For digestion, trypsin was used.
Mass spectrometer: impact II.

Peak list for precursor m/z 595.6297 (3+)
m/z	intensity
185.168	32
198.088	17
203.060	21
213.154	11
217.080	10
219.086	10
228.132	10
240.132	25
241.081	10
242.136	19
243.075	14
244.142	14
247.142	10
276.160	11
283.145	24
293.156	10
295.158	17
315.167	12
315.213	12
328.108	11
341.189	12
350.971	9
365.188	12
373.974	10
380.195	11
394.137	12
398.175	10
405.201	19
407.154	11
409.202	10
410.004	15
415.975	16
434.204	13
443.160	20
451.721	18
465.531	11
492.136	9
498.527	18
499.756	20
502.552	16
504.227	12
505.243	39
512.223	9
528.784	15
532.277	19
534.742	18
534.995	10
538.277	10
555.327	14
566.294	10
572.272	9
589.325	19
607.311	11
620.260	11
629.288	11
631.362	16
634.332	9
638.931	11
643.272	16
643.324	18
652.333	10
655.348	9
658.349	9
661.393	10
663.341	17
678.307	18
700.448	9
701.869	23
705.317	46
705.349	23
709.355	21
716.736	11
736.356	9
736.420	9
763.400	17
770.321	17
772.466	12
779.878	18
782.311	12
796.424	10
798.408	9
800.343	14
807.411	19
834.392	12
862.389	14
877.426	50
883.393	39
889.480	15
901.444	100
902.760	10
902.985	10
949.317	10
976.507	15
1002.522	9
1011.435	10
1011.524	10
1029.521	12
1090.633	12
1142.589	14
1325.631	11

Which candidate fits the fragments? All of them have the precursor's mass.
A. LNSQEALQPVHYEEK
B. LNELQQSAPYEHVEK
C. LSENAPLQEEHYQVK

Option A, LNSQEALQPVHYEEK. Ion matches (b and y): 9 for A, 3 for B and 0 for C.

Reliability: confident
Ions assigned: 228.132 (b2), 276.160 (y2), 315.167 (b3), 405.201 (y3), 572.272 (b5), 607.311 (y10 2+), 705.317 (y5), 901.444 (y7), 1142.589 (y9), 1325.631 (y11-NH3)